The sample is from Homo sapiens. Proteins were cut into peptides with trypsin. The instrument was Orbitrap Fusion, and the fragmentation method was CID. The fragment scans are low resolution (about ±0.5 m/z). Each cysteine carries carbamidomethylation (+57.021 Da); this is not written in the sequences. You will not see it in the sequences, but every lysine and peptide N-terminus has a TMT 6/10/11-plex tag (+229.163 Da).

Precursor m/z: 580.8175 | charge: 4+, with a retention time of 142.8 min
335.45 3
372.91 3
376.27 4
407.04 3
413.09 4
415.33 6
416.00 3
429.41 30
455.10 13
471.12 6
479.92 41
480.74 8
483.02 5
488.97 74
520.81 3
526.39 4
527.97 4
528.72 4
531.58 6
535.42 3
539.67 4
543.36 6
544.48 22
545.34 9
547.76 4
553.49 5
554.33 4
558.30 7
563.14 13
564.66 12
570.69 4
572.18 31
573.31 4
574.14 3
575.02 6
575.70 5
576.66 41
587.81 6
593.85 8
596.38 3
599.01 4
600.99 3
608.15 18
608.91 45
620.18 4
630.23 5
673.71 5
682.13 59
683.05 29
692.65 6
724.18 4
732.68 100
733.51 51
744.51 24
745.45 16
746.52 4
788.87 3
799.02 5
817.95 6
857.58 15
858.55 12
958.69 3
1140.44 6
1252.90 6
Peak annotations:
376.27 y1
429.41 b7++
455.10 y8+++
479.92 b8++
488.97 y9+++
543.36 b3
544.48 b9-H2O++
553.49 b9++
564.66 y12+++
576.66 parent-H2O++++
608.15 y7++
682.13 y8++
732.68 y9++
744.51 b6
788.87 y10++
857.58 b7
958.69 b8
Top candidate: VITSGGITFCDQLWHK
Assignment confidence: near certain
Molecular formula: C100[13C]8H168N24[15N]2O28S | Cleavages seen: 7 of 15 | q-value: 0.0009 | Measured neutral mass: 2319.241 Da | Order taken from the database: V1-T3, C10-H15